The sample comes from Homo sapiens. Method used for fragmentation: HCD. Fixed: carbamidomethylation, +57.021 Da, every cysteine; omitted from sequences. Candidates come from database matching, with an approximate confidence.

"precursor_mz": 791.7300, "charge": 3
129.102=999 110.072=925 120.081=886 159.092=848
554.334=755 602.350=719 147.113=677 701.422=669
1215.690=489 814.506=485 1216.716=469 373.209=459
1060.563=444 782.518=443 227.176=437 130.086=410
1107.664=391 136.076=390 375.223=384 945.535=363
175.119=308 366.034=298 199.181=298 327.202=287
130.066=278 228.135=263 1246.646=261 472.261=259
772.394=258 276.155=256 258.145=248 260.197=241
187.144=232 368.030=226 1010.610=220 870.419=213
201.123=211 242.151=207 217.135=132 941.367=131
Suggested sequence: LLM(+15.99)NPANDGGQWDMLVNIVEK (0.90)
Modified residues: oxidation on M3
Molecular formula: C103H165N27O33S2
Mass error: +7.5 ppm
Bonds covered: 10 of 20
Order taken from the database: M3-Q11, N17-I18
Matched peaks: 129.102 = y1-H2O, 130.066 = y2-NH3^2+, 130.086 = y1-NH3, 147.113 = y1, 159.092 = imm(W), 199.181 = a2, 227.176 = b2, 228.135 = internal NI, 258.145 = y2-H2O, 276.155 = y2, 327.202 = internal LVN, 375.223 = y3, 602.350 = y5, 701.422 = y6, 814.506 = y7, 945.535 = y8, 1060.563 = y9, 1246.646 = y10